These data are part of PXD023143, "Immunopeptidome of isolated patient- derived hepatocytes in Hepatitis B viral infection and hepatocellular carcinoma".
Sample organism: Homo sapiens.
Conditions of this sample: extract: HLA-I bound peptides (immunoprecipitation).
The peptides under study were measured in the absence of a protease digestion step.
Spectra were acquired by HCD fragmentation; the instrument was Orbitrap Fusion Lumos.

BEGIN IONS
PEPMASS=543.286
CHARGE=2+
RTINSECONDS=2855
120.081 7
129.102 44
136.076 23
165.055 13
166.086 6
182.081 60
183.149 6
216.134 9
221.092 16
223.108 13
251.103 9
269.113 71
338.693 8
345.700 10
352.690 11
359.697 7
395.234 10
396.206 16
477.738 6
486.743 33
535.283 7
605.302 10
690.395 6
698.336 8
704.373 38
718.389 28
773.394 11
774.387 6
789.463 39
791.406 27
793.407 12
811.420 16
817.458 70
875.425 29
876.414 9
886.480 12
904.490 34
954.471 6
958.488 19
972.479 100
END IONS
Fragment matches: y1 +Y at 182.081, y2 +S at 269.113, y7 at 875.425, y8 +P at 972.479, y8 2+ at 486.743, b6 at 718.389, b6 2+ at 359.697, b7 +V at 817.458, b8 +S at 904.490, y2-H2O at 251.103, y8-H2O at 954.471, y8-H2O 2+ at 477.738, b8-H2O at 886.480, a2 at 183.149, a6 at 690.395, a7 at 789.463, internal PTRSY at 605.302, internal PTRSYV at 704.373, imm(Y) at 136.076
Top hit: IPTRSYVSY [firm]
Elemental formula: C50H76N12O15
Calculated monoisotopic mass: 1084.5553 Da
Share of listed intensity explained: 68%
Bonds covered: 5 of 8
Protein's organism: Homo sapiens
Another precursor seems to contribute: KFIDTTSKF, charge 2, m/z 543.80; its peaks: y1 at 166.086, y6 at 698.336, b7 at 793.407, y7 at 811.420, y8 at 958.488